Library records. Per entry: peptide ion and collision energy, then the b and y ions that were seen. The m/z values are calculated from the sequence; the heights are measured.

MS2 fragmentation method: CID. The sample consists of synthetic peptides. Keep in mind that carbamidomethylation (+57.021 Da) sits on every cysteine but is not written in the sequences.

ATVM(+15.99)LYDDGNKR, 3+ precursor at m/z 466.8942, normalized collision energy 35
m/z: 613.795 Int.: 100 (y10²⁺)
m/z: 564.261 Int.: 56 (y9²⁺)
m/z: 490.743 Int.: 18 (y8²⁺)
m/z: 295.156 Int.: 17 (y5²⁺)
m/z: 434.201 Int.: 14 (y7²⁺)
m/z: 664.319 Int.: 13 (y11²⁺)
m/z: 237.643 Int.: 8 (y4²⁺)
m/z: 173.092 Int.: 7 (b2)
m/z: 532.280 Int.: 4 (b5)
m/z: 352.670 Int.: 3 (y6²⁺)
m/z: 419.196 Int.: 2 (b4)
m/z: 810.370 Int.: 2 (b7)
m/z: 589.305 Int.: 2 (y5)
m/z: 209.132 Int.: 1 (y3²⁺)
m/z: 704.332 Int.: 1 (y6)
m/z: 474.278 Int.: 1 (y4)
m/z: 925.397 Int.: 1 (b8)
m/z: 303.214 Int.: 1 (y2)
m/z: 695.343 Int.: 1 (b6)
m/z: 272.160 Int.: 1 (b3)
m/z: 175.119 Int.: 1 (y1)
m/z: 417.257 Int.: 1 (y3)
m/z: 980.480 Int.: 1 (y8)
m/z: 867.396 Int.: 1 (y7)
m/z: 982.419 Int.: 1 (b9)
m/z: 152.111 Int.: 1 (y2²⁺)

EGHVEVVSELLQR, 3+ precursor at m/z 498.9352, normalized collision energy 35
m/z: 416.262 Int.: 100 (y3)
m/z: 540.272 Int.: 69 (b10²⁺)
m/z: 596.814 Int.: 69 (b11²⁺)
m/z: 303.178 Int.: 50 (y2)
m/z: 745.420 Int.: 43 (y6)
m/z: 660.843 Int.: 42 (b12²⁺)
m/z: 529.346 Int.: 40 (y4)
m/z: 375.693 Int.: 37 (b7²⁺)
m/z: 373.214 Int.: 35 (y6²⁺)
m/z: 750.378 Int.: 33 (b7)
m/z: 483.730 Int.: 29 (b9²⁺)
m/z: 651.310 Int.: 24 (b6)
m/z: 966.453 Int.: 18 (b9)
m/z: 419.209 Int.: 18 (b8²⁺)
m/z: 658.388 Int.: 14 (y5)
m/z: 175.119 Int.: 10 (y1)
m/z: 422.748 Int.: 8 (y7²⁺)
m/z: 265.176 Int.: 7 (y4²⁺)
m/z: 837.410 Int.: 5 (b8)
m/z: 423.199 Int.: 5 (b4)
m/z: 1079.537 Int.: 5 (b10)
m/z: 552.241 Int.: 2 (b5)
m/z: 326.158 Int.: 2 (b6²⁺)
m/z: 472.282 Int.: 2 (y8²⁺)
m/z: 208.634 Int.: 2 (y3²⁺)
m/z: 536.803 Int.: 1 (y9²⁺)
m/z: 844.489 Int.: 1 (y7)
m/z: 654.867 Int.: 1 (y11²⁺)
m/z: 187.071 Int.: 1 (b2)
m/z: 276.624 Int.: 1 (b5²⁺)
m/z: 324.130 Int.: 1 (b3)
m/z: 683.378 Int.: 1 (y12²⁺)
m/z: 586.338 Int.: 1 (y10²⁺)
m/z: 162.569 Int.: 1 (b3²⁺)
m/z: 212.103 Int.: 1 (b4²⁺)
m/z: 1192.621 Int.: 1 (b11)
m/z: 152.092 Int.: 1 (y2²⁺)
m/z: 943.557 Int.: 1 (y8)

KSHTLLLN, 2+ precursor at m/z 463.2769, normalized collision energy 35
m/z: 397.250 Int.: 100 (b7²⁺)
m/z: 793.493 Int.: 68 (b7)
m/z: 454.241 Int.: 50 (b4)
m/z: 680.409 Int.: 44 (b6)
m/z: 246.145 Int.: 24 (y2)
m/z: 340.708 Int.: 16 (b6²⁺)
m/z: 567.325 Int.: 16 (b5)
m/z: 573.361 Int.: 10 (y5)
m/z: 353.193 Int.: 10 (b3)
m/z: 359.229 Int.: 7 (y3)
m/z: 133.061 Int.: 7 (y1)
m/z: 399.229 Int.: 5 (y7²⁺)
m/z: 710.420 Int.: 4 (y6)
m/z: 797.452 Int.: 4 (y7)
m/z: 216.134 Int.: 3 (b2)
m/z: 472.313 Int.: 3 (y4)
m/z: 284.166 Int.: 1 (b5²⁺)

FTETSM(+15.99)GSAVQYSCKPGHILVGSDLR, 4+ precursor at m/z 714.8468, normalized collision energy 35
m/z: 857.335 Int.: 100 (b8)
m/z: 851.441 Int.: 62 (y15²⁺)
m/z: 288.203 Int.: 42 (y2)
m/z: 662.289 Int.: 27 (b18³⁺)
m/z: 646.352 Int.: 25 (y6)
m/z: 646.378 Int.: 25 (y12²⁺)
m/z: 759.436 Int.: 24 (y7)
m/z: 764.381 Int.: 23 (y21³⁺)
m/z: 770.701 Int.: 22 (b21³⁺)
m/z: 643.672 Int.: 22 (y17³⁺)
m/z: 699.984 Int.: 18 (b19³⁺)
m/z: 547.283 Int.: 17 (y5)
m/z: 915.470 Int.: 16 (y16²⁺)
m/z: 696.362 Int.: 15 (y19³⁺)
m/z: 484.598 Int.: 14 (y13³⁺)
m/z: 769.909 Int.: 12 (y14²⁺)
m/z: 770.303 Int.: 12 (b7)
m/z: 872.520 Int.: 10 (y8)
m/z: 726.393 Int.: 8 (y13²⁺)
m/z: 249.123 Int.: 8 (b2)
m/z: 479.214 Int.: 7 (b4)
m/z: 582.330 Int.: 7 (y11²⁺)
m/z: 667.351 Int.: 7 (y18³⁺)
m/z: 737.678 Int.: 7 (b20³⁺)
m/z: 610.649 Int.: 6 (y16³⁺)
m/z: 992.930 Int.: 6 (b18²⁺)
m/z: 567.963 Int.: 5 (y15³⁺)
m/z: 1155.499 Int.: 4 (b11)
m/z: 1155.548 Int.: 4 (b21²⁺)
m/z: 1009.579 Int.: 4 (y9)
m/z: 505.293 Int.: 4 (y9²⁺)
m/z: 378.166 Int.: 4 (b3)
m/z: 1027.440 Int.: 3 (b10)
m/z: 566.246 Int.: 3 (b5)
m/z: 490.262 Int.: 3 (y4)
m/z: 895.890 Int.: 3 (b16²⁺)
m/z: 1163.653 Int.: 3 (y11)
m/z: 513.608 Int.: 2 (y14³⁺)
m/z: 789.708 Int.: 2 (b22³⁺)
m/z: 894.756 Int.: 2 (b25³⁺)
m/z: 847.363 Int.: 2 (b15²⁺)
m/z: 403.230 Int.: 2 (y3)
m/z: 1049.472 Int.: 2 (b19²⁺)
m/z: 436.764 Int.: 1 (y8²⁺)
m/z: 1565.625 Int.: 1 (b14)
m/z: 380.222 Int.: 1 (y7²⁺)
m/z: 388.556 Int.: 1 (y11³⁺)
m/z: 1227.575 Int.: 1 (b23²⁺)
m/z: 337.198 Int.: 1 (y9³⁺)
m/z: 431.254 Int.: 1 (y12³⁺)
m/z: 1285.089 Int.: 1 (b24²⁺)
m/z: 323.680 Int.: 1 (y6²⁺)
m/z: 356.205 Int.: 1 (y10³⁺)
m/z: 274.145 Int.: 1 (y5²⁺)
m/z: 1066.600 Int.: 1 (y10)
m/z: 1291.748 Int.: 1 (y12)
m/z: 1146.067 Int.: 1 (y21²⁺)
m/z: 1355.152 Int.: 1 (y25²⁺)
m/z: 1405.594 Int.: 1 (b13)

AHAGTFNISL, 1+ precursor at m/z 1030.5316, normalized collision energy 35
m/z: 812.405 Int.: 100 (b8)
m/z: 899.437 Int.: 33 (b9)
m/z: 699.321 Int.: 21 (b7)
m/z: 822.436 Int.: 13 (y8)
m/z: 585.278 Int.: 12 (b6)
m/z: 751.398 Int.: 5 (y7)
m/z: 959.495 Int.: 3 (y9)
m/z: 438.210 Int.: 3 (b5)
m/z: 446.261 Int.: 1 (y4)
m/z: 337.162 Int.: 1 (b4)
m/z: 694.377 Int.: 1 (y6)
m/z: 593.329 Int.: 1 (y5)
m/z: 332.218 Int.: 1 (y3)

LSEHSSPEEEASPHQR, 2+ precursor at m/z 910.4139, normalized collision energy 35
m/z: 1179.539 Int.: 100 (y10)
m/z: 537.289 Int.: 45 (y4)
m/z: 1266.571 Int.: 35 (y11)
m/z: 1353.603 Int.: 33 (y12)
m/z: 1283.539 Int.: 26 (b12)
m/z: 624.321 Int.: 25 (y5)
m/z: 641.289 Int.: 22 (b6)
m/z: 695.358 Int.: 16 (y6)
m/z: 1196.507 Int.: 15 (b11)
m/z: 824.401 Int.: 15 (y7)
m/z: 953.444 Int.: 14 (y8)
m/z: 745.835 Int.: 13 (y13²⁺)
m/z: 1645.709 Int.: 12 (b15)
m/z: 996.427 Int.: 12 (b9)
m/z: 867.384 Int.: 11 (b8)
m/z: 467.225 Int.: 11 (b4)
m/z: 853.872 Int.: 11 (y15²⁺)
m/z: 1125.469 Int.: 10 (b10)
m/z: 554.257 Int.: 8 (b5)
m/z: 1517.650 Int.: 5 (b14)
m/z: 440.236 Int.: 5 (y3)
m/z: 738.342 Int.: 5 (b7)
m/z: 1082.486 Int.: 3 (y9)
m/z: 590.273 Int.: 2 (y10²⁺)
m/z: 477.225 Int.: 2 (y8²⁺)
m/z: 563.238 Int.: 2 (b10²⁺)
m/z: 642.273 Int.: 1 (b12²⁺)
m/z: 677.305 Int.: 1 (y12²⁺)
m/z: 1490.662 Int.: 1 (y13)

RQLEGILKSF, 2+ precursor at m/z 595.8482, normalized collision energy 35
m/z: 810.483 Int.: 100 (b7)
m/z: 513.309 Int.: 52 (b9²⁺)
m/z: 697.399 Int.: 40 (b6)
m/z: 938.578 Int.: 27 (b8)
m/z: 381.213 Int.: 12 (y3)
m/z: 527.294 Int.: 10 (b4)
m/z: 253.118 Int.: 8 (y2)
m/z: 494.297 Int.: 7 (y4)
m/z: 664.403 Int.: 5 (y6)
m/z: 584.315 Int.: 3 (b5)
m/z: 793.445 Int.: 2 (y7)
m/z: 469.793 Int.: 2 (b8²⁺)
m/z: 398.251 Int.: 2 (b3)
m/z: 397.226 Int.: 1 (y7²⁺)
m/z: 405.745 Int.: 1 (b7²⁺)
m/z: 285.167 Int.: 1 (b2)
m/z: 1034.588 Int.: 1 (y9)
m/z: 349.203 Int.: 1 (b6²⁺)
m/z: 1025.610 Int.: 1 (b9)
m/z: 906.529 Int.: 1 (y8)
m/z: 607.381 Int.: 1 (y5)
m/z: 517.798 Int.: 1 (y9²⁺)
m/z: 453.768 Int.: 1 (y8²⁺)
m/z: 304.194 Int.: 1 (y5²⁺)
m/z: 292.661 Int.: 1 (b5²⁺)
m/z: 166.086 Int.: 1 (y1)

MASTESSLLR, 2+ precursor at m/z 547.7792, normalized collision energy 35
m/z: 892.473 Int.: 100 (y8)
m/z: 575.351 Int.: 43 (y5)
m/z: 704.394 Int.: 27 (y6)
m/z: 805.441 Int.: 25 (y7)
m/z: 520.207 Int.: 25 (b5)
m/z: 963.511 Int.: 18 (y9)
m/z: 203.085 Int.: 18 (b2)
m/z: 488.319 Int.: 14 (y4)
m/z: 175.119 Int.: 13 (y1)
m/z: 288.179 Int.: 11 (y5²⁺)
m/z: 288.203 Int.: 11 (y2)
m/z: 290.117 Int.: 8 (b3)
m/z: 446.740 Int.: 8 (y8²⁺)
m/z: 401.287 Int.: 8 (y3)
m/z: 920.439 Int.: 6 (b9)
m/z: 607.239 Int.: 4 (b6)
m/z: 391.165 Int.: 4 (b4)
m/z: 807.355 Int.: 3 (b8)
m/z: 482.259 Int.: 3 (y9²⁺)
m/z: 694.271 Int.: 1 (b7)
m/z: 403.224 Int.: 1 (y7²⁺)
m/z: 352.701 Int.: 1 (y6²⁺)